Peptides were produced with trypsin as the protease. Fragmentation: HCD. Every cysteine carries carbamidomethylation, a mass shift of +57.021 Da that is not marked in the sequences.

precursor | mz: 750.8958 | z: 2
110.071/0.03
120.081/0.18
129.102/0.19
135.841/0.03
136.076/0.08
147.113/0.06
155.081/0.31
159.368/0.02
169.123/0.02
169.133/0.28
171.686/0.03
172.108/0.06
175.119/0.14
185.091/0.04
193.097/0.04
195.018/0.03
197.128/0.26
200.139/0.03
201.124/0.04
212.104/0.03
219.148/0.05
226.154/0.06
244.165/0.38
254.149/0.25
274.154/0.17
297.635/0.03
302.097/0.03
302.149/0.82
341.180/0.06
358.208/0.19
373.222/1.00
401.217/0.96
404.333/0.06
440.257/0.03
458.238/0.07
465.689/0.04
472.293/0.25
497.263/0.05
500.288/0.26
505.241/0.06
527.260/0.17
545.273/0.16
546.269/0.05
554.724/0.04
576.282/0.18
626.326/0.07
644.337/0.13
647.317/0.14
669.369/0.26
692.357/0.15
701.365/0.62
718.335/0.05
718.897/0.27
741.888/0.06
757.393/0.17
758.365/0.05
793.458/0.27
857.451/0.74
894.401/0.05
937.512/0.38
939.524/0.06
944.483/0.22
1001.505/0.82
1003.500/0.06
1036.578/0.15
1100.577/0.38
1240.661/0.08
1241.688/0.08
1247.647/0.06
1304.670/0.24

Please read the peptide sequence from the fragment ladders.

For precursor m/z 750.8958 and charge 2+: neutral mass 1499.777 Da.

Reading the y ions from the C-terminus, with water plus a proton (19.018) as the start:
y1 147.113: +128.095 = K
y2 244.165: +97.052 = P
y3 358.208: +114.043 = N
y4 505.241: +147.033 = M(+15.99)
y5 576.282: +71.041 = A
y6 647.317: +71.035 = A
y8 857.451: +210.134 = a gap consistent with L/I + P
y9 944.483: +87.032 = S
y10 1001.505: +57.022 = G
y11 1100.577: +99.072 = V
y12 1247.647: +147.070 = F
y13 1304.670: +57.023 = G
From the final y ion to the whole peptide (MH+): 196.11 = a gap consistent with P + V

b series read N-terminus first; origin at a proton (1.007):
b2 197.128: +196.121 = a gap consistent with P + V
b3 254.149: +57.021 = G
b4 401.217: +147.068 = F
b5 500.288: +99.071 = V
b7 644.337: +144.049 = a gap consistent with G + S

Together the steps give {196.121}GFVGS{210.134}AAM(ox)NPK, with each open stretch written as its mass.

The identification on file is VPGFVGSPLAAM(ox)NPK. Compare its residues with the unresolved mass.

Gap 196.121 -> VP (196.121)
Gap 210.134 -> PL (210.137)
Whole peptide: calculated 1499.781 Da, measured 1499.777.

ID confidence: near certain
Ions assigned:
ion	m/z
imm F	120.08
y1-H2O	129.10
y1	147.11
int PG	155.08
a2	169.13
int SP	185.09
b2	197.13
int NP	212.10
a3	226.15
y2	244.17
b3	254.15
int PGF	302.15
y3-NH3	341.18
y3	358.21
a4	373.22
b4	401.22
int PGFVG	458.24
a5	472.29
b5	500.29
y4	505.24
int PGFVGS	545.27
y5	576.28
b7-H2O	626.33
b7	644.34
y6	647.32
y14-H2O²⁺	692.36
y14²⁺	701.37
parent-CH4SO²⁺	718.90
parent-H2O²⁺	741.89
y8-CH4SO	793.46
y8	857.45
y10-CH4SO	937.51
y9	944.48
y10	1001.51
y11-CH4SO	1036.58
y11	1100.58
y13-CH4SO	1240.66
y12	1247.65
y13	1304.67